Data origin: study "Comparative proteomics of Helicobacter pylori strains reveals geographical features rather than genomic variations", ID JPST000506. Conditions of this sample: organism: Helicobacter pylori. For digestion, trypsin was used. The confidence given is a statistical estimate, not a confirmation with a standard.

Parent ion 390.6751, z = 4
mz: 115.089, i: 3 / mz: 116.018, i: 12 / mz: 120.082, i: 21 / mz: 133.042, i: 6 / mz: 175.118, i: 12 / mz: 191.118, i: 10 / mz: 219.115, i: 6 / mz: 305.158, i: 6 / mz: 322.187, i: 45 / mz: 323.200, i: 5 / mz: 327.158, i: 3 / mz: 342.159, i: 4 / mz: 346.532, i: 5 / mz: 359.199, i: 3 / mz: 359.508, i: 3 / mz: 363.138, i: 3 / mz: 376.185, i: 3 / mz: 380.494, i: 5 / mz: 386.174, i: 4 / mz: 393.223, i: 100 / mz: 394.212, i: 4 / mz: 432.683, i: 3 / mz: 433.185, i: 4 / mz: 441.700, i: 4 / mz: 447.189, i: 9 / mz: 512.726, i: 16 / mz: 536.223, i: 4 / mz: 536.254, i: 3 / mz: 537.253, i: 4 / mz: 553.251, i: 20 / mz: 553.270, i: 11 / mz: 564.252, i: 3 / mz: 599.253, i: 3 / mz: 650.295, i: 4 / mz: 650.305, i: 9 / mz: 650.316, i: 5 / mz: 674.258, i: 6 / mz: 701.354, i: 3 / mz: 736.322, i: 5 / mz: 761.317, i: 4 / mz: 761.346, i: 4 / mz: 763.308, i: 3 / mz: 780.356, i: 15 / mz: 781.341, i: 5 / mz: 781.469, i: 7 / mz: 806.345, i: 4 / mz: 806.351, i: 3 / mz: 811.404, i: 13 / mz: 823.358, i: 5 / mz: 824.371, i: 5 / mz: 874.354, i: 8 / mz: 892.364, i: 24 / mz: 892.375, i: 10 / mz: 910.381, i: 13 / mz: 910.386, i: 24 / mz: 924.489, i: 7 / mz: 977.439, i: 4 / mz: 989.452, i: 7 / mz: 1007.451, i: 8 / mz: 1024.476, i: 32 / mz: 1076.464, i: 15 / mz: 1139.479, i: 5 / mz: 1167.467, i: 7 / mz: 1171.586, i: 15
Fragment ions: 175.118 [y1 +R]; 322.187 [y2 +F]; 393.223 [y3 +A]; 553.251 [y4 +C[Carbamidomethyl]]; 650.305 [y5 +P]; 824.371 [y7 +SS]; 219.115 [b2 +FA]; 599.253 [b5 +NEH]; 736.322 [b6 +H]; 823.358 [b7 +S]; 910.381 [b8 +S]; 1007.451 [b9 +P]; 1167.467 [b10 +C[Carbamidomethyl]]; 536.223 [y4-NH3]; 806.351 [y7-H2O]; 892.375 [b8-H2O]; 447.189 [b8-NH3++]; 191.118 [a2]; 305.158 [a3]; 386.174 [precursor-H2O++++]; 120.082 [immonium F]; 133.042 [immonium C(cam)]
Proposed peptide: FANEHHSSPC[Carbamidomethyl]AFR (confidence 99%)
PTMs: carbamidomethylation on C10 | Elemental formula: C67H94N22O20S | Calculated monoisotopic mass: 1558.6735 Da | Precursor mass error: -1.4 ppm | Matched intensity: 49% | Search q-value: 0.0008 | Protein match: 1-deoxy-D-xylulose-5-phosphate synthase (dxs, A0A7K1NZ76) | Protein positions: 453-465 | Species: Helicobacter pylori